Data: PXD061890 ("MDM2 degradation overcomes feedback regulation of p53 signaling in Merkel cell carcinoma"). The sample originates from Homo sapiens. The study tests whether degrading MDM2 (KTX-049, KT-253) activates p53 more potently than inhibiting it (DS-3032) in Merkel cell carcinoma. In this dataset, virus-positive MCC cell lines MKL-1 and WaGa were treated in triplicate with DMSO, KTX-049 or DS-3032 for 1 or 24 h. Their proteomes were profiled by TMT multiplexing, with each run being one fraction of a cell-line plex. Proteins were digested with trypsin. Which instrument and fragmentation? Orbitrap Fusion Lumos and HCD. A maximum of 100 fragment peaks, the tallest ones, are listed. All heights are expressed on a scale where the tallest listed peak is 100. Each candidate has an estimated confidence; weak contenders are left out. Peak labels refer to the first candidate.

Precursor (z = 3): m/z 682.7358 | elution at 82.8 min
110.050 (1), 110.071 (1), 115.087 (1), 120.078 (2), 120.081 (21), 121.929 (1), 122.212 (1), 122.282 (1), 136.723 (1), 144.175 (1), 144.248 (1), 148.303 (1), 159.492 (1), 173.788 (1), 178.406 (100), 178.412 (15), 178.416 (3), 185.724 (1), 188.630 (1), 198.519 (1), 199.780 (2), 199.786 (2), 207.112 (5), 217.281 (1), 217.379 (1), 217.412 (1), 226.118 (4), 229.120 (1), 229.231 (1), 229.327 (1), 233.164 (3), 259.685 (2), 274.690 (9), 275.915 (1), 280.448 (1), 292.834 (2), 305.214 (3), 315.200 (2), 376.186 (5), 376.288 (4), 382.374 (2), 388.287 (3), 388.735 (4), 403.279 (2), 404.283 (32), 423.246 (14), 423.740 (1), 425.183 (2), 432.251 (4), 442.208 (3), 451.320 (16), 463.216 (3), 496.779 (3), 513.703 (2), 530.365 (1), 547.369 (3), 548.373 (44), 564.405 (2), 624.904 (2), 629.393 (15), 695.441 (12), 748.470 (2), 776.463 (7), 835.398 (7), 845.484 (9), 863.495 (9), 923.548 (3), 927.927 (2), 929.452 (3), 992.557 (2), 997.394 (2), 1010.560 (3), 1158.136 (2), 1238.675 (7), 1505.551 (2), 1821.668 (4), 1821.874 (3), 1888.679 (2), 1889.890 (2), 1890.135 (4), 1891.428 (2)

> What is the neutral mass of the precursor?
2045.186 Da, found by subtracting 1.00728 from the m/z and multiplying the difference by 3.

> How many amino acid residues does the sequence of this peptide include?
It has 12 residues.

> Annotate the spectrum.
120.081,Imm-F
226.118,internal-PQ
229.120,internal-LD
274.690,y(2)++
305.214,intact tag
376.186,internal-FLD
376.288,a(1)+
404.283,b(1)+
451.320,y(1)+
463.216,internal-SFLD
530.365,y(2)-H2O+
548.373,y(2)+
629.393,b(3)+
695.441,y(3)+
748.470,a(4)+
776.463,b(4)+
845.484,b(5)-H2O+
863.495,b(5)+
923.548,y(5)+
992.557,b(6)-H2O+
1010.560,b(6)+
1238.675,b(8)+

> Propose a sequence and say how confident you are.
[TMTpro]-VPQFSFLDIFPK[TMTpro]
Assignment confidence: 99%

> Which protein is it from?
E3 ubiquitin-protein ligase RNF213 (RNF213, Q63HN8), residues 2118 to 2129.

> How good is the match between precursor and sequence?
Theoretical m/z 682.7355; mass error +0.4 ppm.

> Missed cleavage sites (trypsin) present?
It has none.

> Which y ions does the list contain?
y1, y2, y3 and y5.